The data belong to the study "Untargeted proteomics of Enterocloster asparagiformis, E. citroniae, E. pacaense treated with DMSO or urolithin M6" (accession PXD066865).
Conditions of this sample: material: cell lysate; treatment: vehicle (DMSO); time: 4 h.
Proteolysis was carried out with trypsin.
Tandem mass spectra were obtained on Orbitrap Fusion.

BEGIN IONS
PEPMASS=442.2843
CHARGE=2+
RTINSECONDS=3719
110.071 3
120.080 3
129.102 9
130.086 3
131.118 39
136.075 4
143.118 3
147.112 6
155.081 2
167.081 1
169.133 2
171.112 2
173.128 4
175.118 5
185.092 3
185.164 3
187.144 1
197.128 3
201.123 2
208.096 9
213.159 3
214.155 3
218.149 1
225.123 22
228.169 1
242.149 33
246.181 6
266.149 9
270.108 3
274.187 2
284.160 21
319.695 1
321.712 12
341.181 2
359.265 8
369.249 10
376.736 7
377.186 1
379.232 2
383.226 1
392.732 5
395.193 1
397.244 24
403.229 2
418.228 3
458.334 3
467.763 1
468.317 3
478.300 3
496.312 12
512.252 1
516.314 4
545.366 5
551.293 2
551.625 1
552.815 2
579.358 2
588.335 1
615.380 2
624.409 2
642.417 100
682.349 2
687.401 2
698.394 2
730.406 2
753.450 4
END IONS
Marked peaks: y6 642.42, b2 242.15, PSVI internal 397.24, b2-NH3 225.12, PSV internal 284.16, PSVIV internal 496.31, y6++ 321.71, y1-H2O 129.10, PSV-H2O internal 266.15, y3 359.27, y7-H2O++ 376.74, y1 147.11, y2 246.18, y5 545.37, y7-NH3 753.45, a2 214.16, VI-CO internal 185.16, VI internal 213.16, y4 458.33, y1-NH3 130.09, PS internal 185.09, y6-H2O 624.41, PS-H2O internal 167.08, y2-H2O 228.17
Peptide matches: {"LQPSVIVK": "very high, 99%"}
Modified residues: none; Theoretical neutral mass: 882.5539 Da; Intensity explained: 67%; Neutral mass: 882.554 Da; Order not shown by the fragments: L1-Q2